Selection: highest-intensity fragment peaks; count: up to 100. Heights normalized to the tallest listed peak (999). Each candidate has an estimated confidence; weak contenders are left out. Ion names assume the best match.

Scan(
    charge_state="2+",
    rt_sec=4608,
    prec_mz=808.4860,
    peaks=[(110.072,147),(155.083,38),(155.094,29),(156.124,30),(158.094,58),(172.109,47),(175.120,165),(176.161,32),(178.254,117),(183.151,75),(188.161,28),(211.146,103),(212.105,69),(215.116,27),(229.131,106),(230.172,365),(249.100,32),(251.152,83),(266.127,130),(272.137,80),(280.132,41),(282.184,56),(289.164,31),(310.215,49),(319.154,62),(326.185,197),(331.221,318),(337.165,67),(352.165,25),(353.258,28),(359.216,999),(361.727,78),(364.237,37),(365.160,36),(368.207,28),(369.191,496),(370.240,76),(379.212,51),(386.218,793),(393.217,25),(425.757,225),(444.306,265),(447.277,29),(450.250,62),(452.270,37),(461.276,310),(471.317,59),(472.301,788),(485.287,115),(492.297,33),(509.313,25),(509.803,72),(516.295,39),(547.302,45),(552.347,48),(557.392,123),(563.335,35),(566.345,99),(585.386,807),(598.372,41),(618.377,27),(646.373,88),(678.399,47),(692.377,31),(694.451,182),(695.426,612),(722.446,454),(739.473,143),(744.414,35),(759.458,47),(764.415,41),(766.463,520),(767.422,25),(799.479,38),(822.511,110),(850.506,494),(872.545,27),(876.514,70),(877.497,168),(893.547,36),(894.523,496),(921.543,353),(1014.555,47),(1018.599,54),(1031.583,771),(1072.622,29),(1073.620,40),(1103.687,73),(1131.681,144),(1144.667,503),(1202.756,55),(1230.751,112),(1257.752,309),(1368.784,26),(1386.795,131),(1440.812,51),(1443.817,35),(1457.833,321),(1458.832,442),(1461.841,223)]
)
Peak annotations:
y1+ +R 175.120
y3+ +GG 289.164
y4+ +P 386.218
y5+ +V 485.287
y6+ +L 598.372
y7+ +P 695.426
y8+ +A 766.463
y9+ +Q 894.523
y10+ +H 1031.583
y10++ 516.295
y11+ +L 1144.667
y12+ +I 1257.752
b1+ +[TMT6plex]-E 359.216
b2+ +I 472.301
b3+ +L 585.386
b4+ +H 722.446
b5+ +Q 850.506
b6+ +A 921.543
b6++ 461.276
b7+ +P 1018.599
b7++ 509.803
b8+ +L 1131.681
b8++ 566.345
b9+ +V 1230.751
y1-NH3+ 158.094
y2-NH3+ 215.116
y3-NH3+ 272.137
y4-H2O+ 368.207
y4-NH3+ 369.191
y7-NH3+ 678.399
y9-NH3+ 877.497
y10-NH3+ 1014.555
b6-H2O++ 452.270
a1+ 331.221
a2+ 444.306
a3+ 557.392
a4+ 694.451
a5+ 822.511
a6+ 893.547
a8+ 1103.687
a9+ 1202.756
precursor-H2O++ 799.479
internal-PG 155.083
internal-PL-CO 183.151
internal-PL 211.146
internal-PGG 212.105
internal-LH 251.152
internal-HQ 266.127
internal-APL 282.184
internal-PLV 310.215
internal-HQA 337.165
internal-ILH 364.237
internal-LHQ 379.212
internal-LHQA 450.250
internal-ILHQ 492.297
immonium H 110.072
cleaved tag 230.172
Sequence: [TMT6plex]-EILHQAPLVPGGR, confident, 99%
Theoretical neutral mass: 1614.9409 Da | Precursor error: +10.3 ppm | Cleavages seen: 11 of 12 | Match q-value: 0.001 | Source protein: Precorrin-6y C5,15-methyltransferase (Decarboxylating), CbiE subunit (Dhaf_1296, B8G234) | Residues: 383-395 | Organism: Desulfitobacterium hafniense | Neutral mass: 1614.957 Da

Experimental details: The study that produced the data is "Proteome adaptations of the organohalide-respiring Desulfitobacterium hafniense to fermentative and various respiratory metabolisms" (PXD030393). The sample analysed here came from Desulfitobacterium hafniense DCB-2. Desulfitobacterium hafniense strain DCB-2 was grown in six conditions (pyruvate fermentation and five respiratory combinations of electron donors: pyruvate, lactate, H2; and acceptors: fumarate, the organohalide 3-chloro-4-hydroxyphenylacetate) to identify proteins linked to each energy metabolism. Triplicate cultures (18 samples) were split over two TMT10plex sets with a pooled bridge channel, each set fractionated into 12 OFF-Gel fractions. Sample details: strain: DCB-2; material: cells; extract: OFF-Gel peptide fraction; fraction: 10. Proteins were digested with trypsin. Fragment spectra were generated by HCD and measured on Orbitrap Fusion Lumos.